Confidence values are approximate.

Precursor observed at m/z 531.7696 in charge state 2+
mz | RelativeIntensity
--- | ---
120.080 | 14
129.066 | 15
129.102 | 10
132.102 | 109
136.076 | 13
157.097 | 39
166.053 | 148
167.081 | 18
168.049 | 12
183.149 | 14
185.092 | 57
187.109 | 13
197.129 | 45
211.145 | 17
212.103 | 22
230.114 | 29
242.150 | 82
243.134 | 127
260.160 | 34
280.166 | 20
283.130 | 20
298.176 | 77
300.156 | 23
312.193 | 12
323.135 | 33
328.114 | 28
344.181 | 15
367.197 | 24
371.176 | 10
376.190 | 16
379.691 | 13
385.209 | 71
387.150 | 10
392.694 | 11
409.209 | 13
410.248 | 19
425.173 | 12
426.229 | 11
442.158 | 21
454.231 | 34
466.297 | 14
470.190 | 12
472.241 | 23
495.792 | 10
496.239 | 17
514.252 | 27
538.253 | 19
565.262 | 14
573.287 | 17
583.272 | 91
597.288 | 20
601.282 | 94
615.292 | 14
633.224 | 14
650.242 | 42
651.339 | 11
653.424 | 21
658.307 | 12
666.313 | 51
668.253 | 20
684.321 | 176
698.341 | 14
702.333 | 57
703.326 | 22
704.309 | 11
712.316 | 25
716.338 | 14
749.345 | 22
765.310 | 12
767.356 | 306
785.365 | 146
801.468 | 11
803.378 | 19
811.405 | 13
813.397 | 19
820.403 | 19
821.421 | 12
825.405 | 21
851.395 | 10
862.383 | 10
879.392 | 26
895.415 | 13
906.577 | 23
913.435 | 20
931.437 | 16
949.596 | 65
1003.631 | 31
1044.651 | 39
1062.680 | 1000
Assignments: 132.10 (y1) | 157.10 (a2) | 167.08 (b2-H2O) | 185.09 (b2) | 242.15 (y2-H2O) | 243.13 (y2-NH3) | 260.16 (y2) | 280.17 (b3-H2O) | 298.18 (b3) | 344.18 (y3-NH3) | 367.20 (b4-H2O) | 385.21 (b4) | 454.23 (b5-H2O) | 472.24 (b5) | 514.25 (internal-PLSSE) | 573.29 (y5-H2O) | 583.27 (b6-H2O) | 601.28 (b6) | 684.32 (b7-H2O) | 702.33 (b7) | 785.37 (b8-H2O) | 803.38 (b8) | 913.44 (b9-H2O) | 931.44 (b9)
First choice: SPLSSETTQL
Match confidence: confident
Modifications: none
Formula: C44H75N11O19
Precursor mass error: +0.5 ppm
Cleavages seen: 8 of 9
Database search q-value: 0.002
Source protein: Small ribosomal subunit protein uS17m (MRPS17, Q9Y2R5)
Position in protein: 108-117
Protein's organism: Homo sapiens
Measured neutral mass: 1061.525 Da
Order not fixed by the main ion series: S1-P2

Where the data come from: Species: Homo sapiens. Enzyme: none (no digestion step). The mass spectrometer used for acquisition was Q Exactive.